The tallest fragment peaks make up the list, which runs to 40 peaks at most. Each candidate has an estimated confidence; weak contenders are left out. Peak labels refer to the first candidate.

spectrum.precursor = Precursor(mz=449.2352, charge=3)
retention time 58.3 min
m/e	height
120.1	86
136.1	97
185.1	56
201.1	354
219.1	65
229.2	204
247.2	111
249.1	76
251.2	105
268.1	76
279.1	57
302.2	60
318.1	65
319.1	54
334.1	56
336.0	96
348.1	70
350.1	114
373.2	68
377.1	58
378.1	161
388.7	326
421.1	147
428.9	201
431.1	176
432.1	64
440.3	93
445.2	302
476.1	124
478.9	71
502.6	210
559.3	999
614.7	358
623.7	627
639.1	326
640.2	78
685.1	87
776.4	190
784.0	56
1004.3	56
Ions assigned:
377.1: y3
476.1: y4
639.1: y5
776.4: y6
388.7: y6^2
445.2: y7^2
1004.3: y8
502.6: y8^2
559.3: y9^2
373.2: y9^3
623.7: y10^2
614.7: y10-H2O^2
201.1: a2
229.2: b2 or b4^2
136.1: Y immonium
640.2: y5 iso1
Peptide call: VELDIHYVAMR (almost certain)
Chemical formula: C60H96N16O17S | Theoretical neutral mass: 1344.6860 Da | Bond coverage: 8 of 10 | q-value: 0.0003 | Precursor neutral mass: 1344.684 Da

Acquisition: Protease for the digest: trypsin. MS/MS on Orbitrap Fusion Lumos, fragmentation by HCD. Fragments were measured at unit resolution, so match them within 0.5 m/z.